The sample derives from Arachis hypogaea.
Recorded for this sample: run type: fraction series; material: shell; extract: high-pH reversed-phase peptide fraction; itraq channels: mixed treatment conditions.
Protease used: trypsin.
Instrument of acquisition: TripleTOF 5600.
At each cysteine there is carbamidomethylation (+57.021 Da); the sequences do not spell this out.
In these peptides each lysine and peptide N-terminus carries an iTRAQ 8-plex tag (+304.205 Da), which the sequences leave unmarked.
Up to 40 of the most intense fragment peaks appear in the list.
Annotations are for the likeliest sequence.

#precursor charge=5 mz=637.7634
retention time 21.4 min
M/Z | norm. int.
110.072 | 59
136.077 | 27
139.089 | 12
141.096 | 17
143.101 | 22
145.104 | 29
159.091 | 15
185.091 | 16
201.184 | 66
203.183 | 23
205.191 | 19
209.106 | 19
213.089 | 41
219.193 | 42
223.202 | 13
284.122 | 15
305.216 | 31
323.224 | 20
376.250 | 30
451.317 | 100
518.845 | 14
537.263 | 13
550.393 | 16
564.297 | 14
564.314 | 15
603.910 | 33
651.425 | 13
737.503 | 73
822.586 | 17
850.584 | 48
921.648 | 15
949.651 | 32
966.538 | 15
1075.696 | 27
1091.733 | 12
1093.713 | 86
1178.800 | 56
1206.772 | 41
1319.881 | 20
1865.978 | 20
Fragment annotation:
451.317 → y(1) +K
550.393 → y(2) +V
651.425 → y(3) +T
966.538 → y(6) +GEE
1865.978 → y(15)
737.503 → b(1) +K
850.584 → b(2) +L
949.651 → b(3) +V
518.845 → b(4)^2 +S
1093.713 → b(5) +G
603.910 → b(6)^2 +L
1319.881 → b(7) +I
1075.696 → b(5)-H2O
822.586 → a(2)
921.648 → a(3)
284.122 → int(PDA)
110.072 → immonium H
Best match: KLVSGLIPDAGTIHAHGEETVK
Estimated confidence: firm
Modified residues: only the fixed ones; Chemical formula: C121[13C]21H238N37[15N]3O41; Calculated monoisotopic mass: 3183.8384 Da; Share of listed intensity explained: 50%; Bonds covered: 11 of 21; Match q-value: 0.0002